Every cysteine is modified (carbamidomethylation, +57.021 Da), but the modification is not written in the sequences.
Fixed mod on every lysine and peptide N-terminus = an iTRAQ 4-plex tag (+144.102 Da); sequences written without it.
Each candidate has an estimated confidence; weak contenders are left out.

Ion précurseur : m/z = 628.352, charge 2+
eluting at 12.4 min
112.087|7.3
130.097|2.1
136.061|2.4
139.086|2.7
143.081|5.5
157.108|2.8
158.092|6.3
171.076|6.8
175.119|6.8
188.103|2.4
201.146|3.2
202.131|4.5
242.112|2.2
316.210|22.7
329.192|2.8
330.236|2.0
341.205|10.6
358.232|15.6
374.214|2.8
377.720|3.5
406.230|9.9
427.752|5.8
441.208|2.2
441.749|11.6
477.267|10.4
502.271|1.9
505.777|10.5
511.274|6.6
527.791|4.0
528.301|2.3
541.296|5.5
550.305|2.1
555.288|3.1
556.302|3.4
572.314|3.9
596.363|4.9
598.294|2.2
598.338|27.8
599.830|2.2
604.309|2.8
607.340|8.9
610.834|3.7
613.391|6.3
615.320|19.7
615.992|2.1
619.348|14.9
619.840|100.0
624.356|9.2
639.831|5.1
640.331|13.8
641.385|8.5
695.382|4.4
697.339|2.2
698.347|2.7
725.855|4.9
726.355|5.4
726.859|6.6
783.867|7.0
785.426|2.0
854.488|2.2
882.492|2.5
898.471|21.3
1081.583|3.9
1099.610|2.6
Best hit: GRP[+15.9949]GLP[+15.9949]GAAGAR - 90%
Chemical formula: C49[13C]3H90N19[15N]O16; Monoisotopic mass: 1254.6915 Da; Share of listed intensity explained: 67%; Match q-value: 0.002; Protein: Collagen alpha-1(III) chain (COL3A1, P02461); Observed mass: 1254.689 Da
Interpreted peaks: 175.119 y1, 374.214 y4, 502.271 y6, 615.320 y7, 785.426 y9, 898.471 y10, 527.791 y11^2, 202.131 b1, 358.232 b2, 528.301 b4, 641.385 b5, 377.720 b6^2, 406.230 b7^2, 882.492 b8, 441.749 b8^2, 477.267 b9^2, 505.777 b10^2, 1081.583 b11, 541.296 b11^2, 157.108 y1-H2O, 158.092 y1-NH3, 598.294 y7-NH3, 341.205 b2-NH3, 511.274 b4-NH3, 624.356 b5-NH3, 330.236 a2, 613.391 a5, 619.348 precursor-H2O^2, 619.840 precursor-NH3^2, 143.081 int(AA), 171.076 int(P[+15.9949]G), 242.112 int(P[+15.9949]GA), 441.208 int(P[+15.9949]GAAGA), 112.087 R-NH3 immonium

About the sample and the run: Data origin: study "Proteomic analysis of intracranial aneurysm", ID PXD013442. The sample under study is from Homo sapiens. The digest was prepared with trypsin. Mass spectrometer: LTQ Orbitrap. Fragmentation method: HCD.